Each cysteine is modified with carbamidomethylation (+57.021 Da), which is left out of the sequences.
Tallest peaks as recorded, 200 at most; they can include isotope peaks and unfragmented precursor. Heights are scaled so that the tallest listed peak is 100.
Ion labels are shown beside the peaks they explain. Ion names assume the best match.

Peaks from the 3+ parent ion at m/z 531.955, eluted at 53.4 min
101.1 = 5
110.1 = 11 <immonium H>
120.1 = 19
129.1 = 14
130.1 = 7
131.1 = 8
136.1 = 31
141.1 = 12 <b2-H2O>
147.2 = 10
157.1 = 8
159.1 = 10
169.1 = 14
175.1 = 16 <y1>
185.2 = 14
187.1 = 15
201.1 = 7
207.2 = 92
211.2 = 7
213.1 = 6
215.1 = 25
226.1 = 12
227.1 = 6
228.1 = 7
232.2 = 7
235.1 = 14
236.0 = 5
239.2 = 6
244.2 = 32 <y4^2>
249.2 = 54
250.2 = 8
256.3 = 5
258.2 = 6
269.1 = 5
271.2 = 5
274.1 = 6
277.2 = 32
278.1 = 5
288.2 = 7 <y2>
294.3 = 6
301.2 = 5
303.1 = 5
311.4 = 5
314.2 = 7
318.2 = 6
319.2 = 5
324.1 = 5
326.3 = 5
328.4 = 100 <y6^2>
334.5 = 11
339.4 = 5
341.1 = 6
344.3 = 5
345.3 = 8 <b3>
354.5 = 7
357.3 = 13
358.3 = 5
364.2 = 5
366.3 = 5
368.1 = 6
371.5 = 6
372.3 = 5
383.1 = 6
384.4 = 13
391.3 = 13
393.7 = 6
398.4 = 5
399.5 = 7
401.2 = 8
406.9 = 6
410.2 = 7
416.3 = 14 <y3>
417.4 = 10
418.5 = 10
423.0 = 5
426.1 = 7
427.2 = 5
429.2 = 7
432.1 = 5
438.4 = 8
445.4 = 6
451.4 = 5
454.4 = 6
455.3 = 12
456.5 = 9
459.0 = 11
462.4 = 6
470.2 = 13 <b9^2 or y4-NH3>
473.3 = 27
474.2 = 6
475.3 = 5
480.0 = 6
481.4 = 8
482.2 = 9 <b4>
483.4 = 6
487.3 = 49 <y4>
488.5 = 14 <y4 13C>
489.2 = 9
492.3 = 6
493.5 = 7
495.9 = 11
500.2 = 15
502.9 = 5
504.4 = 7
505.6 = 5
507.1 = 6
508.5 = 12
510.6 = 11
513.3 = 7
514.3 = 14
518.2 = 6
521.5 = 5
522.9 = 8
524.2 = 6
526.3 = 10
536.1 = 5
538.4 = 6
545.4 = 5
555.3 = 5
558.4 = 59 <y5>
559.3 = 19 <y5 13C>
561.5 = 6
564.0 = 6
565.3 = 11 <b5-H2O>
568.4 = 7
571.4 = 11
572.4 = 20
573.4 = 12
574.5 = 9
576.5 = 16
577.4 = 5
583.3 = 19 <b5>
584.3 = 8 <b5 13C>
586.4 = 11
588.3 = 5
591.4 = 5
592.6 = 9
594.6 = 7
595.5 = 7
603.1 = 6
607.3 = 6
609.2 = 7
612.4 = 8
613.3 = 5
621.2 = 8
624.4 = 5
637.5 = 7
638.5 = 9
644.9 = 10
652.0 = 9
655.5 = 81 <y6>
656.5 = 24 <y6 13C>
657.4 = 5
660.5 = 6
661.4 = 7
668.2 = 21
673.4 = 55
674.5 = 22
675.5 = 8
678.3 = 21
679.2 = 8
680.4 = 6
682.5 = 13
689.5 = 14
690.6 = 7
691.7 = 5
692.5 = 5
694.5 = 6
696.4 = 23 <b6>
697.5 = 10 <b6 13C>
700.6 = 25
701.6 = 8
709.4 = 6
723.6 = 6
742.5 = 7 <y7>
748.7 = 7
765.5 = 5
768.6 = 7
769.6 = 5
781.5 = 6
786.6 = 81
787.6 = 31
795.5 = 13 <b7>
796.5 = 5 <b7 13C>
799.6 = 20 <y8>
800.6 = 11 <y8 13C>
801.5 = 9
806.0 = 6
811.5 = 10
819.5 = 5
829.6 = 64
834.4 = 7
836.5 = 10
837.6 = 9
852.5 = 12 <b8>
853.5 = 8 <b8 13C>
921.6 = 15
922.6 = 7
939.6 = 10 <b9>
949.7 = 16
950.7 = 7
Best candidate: SAWHTLVGSPAAQLR (prob. 0.99)
Mods: none; Share of listed intensity explained: 26%; Bond coverage: 12 of 14; Protein: Signal recognition particle receptor subunit beta (TGME49_264440, S8GH99); Residues: 60-74; Species: Toxoplasma gondii; Measured neutral mass: 1592.843 Da; Residues whose order the peaks leave open: S1-W3

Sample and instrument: This sample is of Toxoplasma gondii origin. Enzyme: trypsin. Instrument used: Orbitrap Eclipse. The fragment scans are low resolution (about ±0.5 m/z).